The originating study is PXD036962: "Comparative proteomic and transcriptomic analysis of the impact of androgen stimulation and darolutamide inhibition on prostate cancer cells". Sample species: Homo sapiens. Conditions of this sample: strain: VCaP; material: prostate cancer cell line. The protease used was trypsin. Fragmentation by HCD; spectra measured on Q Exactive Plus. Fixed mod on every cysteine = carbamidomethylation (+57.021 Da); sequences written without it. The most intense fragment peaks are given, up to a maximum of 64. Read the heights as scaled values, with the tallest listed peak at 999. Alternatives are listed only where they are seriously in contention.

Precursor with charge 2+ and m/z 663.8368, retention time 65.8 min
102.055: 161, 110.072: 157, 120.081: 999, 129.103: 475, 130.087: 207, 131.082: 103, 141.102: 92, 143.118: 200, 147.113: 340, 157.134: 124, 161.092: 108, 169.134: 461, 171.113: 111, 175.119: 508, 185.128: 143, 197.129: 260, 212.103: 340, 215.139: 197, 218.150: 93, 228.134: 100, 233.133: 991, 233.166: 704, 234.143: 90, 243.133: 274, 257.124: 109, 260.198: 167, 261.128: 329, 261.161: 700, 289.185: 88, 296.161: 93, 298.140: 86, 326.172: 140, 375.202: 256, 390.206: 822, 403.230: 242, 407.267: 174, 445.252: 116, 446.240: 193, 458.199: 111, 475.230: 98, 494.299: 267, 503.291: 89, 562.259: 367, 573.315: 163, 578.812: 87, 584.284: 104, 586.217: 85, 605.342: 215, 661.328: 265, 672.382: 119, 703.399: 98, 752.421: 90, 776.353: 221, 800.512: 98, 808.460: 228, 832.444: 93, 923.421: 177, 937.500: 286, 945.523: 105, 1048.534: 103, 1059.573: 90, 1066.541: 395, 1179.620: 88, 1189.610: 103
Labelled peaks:
147.113	y1 +K
260.198	y2 +L
407.267	y3 +F
494.299	y4 +S
808.460	y7 +SNL
937.500	y8 +E
1066.541	y9 +E
1179.620	y10 +L
261.128	b2 +M(+15.99)L
129.103	y1-H2O
130.087	y1-NH3
1048.534	y9-H2O
197.129	b2-CH4SO
326.172	b3-CH4SO
233.133	a2
102.055	imm(E)
120.081	imm(F)
Putative IDs:
#1 M(+15.99)LEESNLSFLK (very strong)
PTMs: oxidation on M1 | Theoretical neutral mass: 1325.6537 Da | Mass error: +4.0 ppm | Matched intensity: 38% | Protein match: Caspase-8 (CASP8, Q14790) | Protein positions: 53-63 | Precursor neutral mass: 1325.659 Da
Likely co-fragmented peptide: HDIAFVEFDNEVQAGAAR (3+), giving y1 175.119, y5 445.252, y6 573.315, b5 584.284, y7 672.382